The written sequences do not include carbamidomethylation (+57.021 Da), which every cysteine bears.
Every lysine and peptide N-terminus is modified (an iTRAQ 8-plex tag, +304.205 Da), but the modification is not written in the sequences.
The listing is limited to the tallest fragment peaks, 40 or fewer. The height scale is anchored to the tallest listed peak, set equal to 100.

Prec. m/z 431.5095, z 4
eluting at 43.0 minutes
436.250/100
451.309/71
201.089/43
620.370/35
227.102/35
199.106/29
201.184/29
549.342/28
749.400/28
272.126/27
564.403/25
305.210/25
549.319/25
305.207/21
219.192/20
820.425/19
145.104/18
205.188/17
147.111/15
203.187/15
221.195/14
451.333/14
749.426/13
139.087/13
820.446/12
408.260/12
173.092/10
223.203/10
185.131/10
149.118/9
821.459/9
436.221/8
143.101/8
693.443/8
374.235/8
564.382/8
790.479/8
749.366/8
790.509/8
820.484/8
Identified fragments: 564.403 -> y2 +LK, 693.443 -> y3 +E, 790.509 -> y4 +P, 436.250 -> b1 +M, 549.342 -> b2 +I, 620.370 -> b3 +A, 749.426 -> b4 +E, 820.446 -> b5 +A, 408.260 -> a1, 272.126 -> internal AEA
Assignment: MIAEALPELK
Posterior probability: 99%
Molecular formula: C64[13C]14H135N17[15N]2O21S | Theoretical neutral mass: 1722.0211 Da | Error: -7.1 ppm | Explained intensity: 33% | Bond coverage: 8 of 9 | From protein: Malate dehydrogenase, mitochondrial (MDH2, K0J107) | Protein's organism: Felis catus | Precursor neutral mass: 1722.009 Da

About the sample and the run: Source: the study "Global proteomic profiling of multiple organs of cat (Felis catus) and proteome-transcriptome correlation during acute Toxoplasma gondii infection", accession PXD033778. The sample originates from Felis catus. Protease for the digest: trypsin. Data were collected on TripleTOF 5600.